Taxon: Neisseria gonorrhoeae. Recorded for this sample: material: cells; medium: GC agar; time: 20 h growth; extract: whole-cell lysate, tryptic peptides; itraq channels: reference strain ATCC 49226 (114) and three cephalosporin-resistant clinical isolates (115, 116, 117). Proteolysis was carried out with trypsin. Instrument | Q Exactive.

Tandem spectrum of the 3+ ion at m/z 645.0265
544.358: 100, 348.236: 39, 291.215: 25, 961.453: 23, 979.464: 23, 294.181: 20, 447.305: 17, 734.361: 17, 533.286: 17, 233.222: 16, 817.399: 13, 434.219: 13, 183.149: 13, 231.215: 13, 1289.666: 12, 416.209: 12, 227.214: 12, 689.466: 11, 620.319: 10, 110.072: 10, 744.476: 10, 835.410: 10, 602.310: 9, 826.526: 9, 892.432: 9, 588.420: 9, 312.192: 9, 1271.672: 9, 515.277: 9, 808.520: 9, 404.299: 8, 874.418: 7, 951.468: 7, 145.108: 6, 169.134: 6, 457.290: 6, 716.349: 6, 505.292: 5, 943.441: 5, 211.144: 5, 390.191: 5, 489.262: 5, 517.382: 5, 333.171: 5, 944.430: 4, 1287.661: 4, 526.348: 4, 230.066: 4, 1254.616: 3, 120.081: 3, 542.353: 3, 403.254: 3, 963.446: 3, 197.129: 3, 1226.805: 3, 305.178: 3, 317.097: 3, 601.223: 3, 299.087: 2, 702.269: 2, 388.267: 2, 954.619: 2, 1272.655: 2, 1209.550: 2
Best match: [+144.1021]-GMTVSNTGSPITVPVGK[+144.1021] (confidence 0.99)
Modifications: an iTRAQ 4-plex tag on the N-terminus and an iTRAQ 4-plex tag on K17 | Formula: C78[13C]6H145N21[15N]2O26S | Precursor error: -0.9 ppm | Explained intensity: 71% | Cleavages seen: 13 of 16 | From protein: ATP synthase subunit beta (atpD, Q5F4Z0) | Observed mass: 1932.058 Da | Residues the ladder does not order: G1-M2, P10-I11, T12-V13
Peak identities:
544.358: 100 (y_4), 348.236: 39 (y_2), 291.215: 25 (y_1), 961.453: 23 (b_9-H2O), 979.464: 23 (b_9), 294.181: 20 (int. PIT-H2O), 447.305: 17 (y_3), 734.361: 17 (b_6), 533.286: 17 (b_4), 233.222: 16 (?), 817.399: 13 (b_7-H2O), 434.219: 13 (b_3), 183.149: 13 (int. PI-CO), 231.215: 13 (?), 1289.666: 12 (?), 416.209: 12 (b_3-H2O), 227.214: 12 (?), 689.466: 11 (?), 620.319: 10 (b_5), 110.072: 10 (?), 744.476: 10 (y_6), 835.410: 10 (b_7), 602.310: 9 (b_5-H2O), 826.526: 9 (?), 892.432: 9 (b_8), 588.420: 9 (?), 312.192: 9 (int. PIT), 1271.672: 9 (?), 515.277: 9 (b_4-H2O), 808.520: 9 (?), 404.299: 8 (?), 874.418: 7 (b_8-H2O), 951.468: 7 (a_9), 145.108: 6 (cleaved tag), 169.134: 6 (int. VP-CO), 457.290: 6 (?), 716.349: 6 (b_6-H2O), 505.292: 5 (a_4), 943.441: 5 (?), 211.144: 5 (int. PI), 390.191: 5 (?), 489.262: 5 (?), 517.382: 5 (?), 333.171: 5 (b_2), 944.430: 4 (?), 1287.661: 4 (?), 526.348: 4 (y_4-H2O), 230.066: 4 (?), 1254.616: 3 (?), 120.081: 3 (?), 542.353: 3 (?), 403.254: 3 (?), 963.446: 3 (?), 197.129: 3 (int. VP), 1226.805: 3 (?), 305.178: 3 (a_2), 317.097: 3 (?), 601.223: 3 (?), 299.087: 2 (?), 702.269: 2 (?), 388.267: 2 (?), 954.619: 2 (y_8), 1272.655: 2 (?), 1209.550: 2 (?)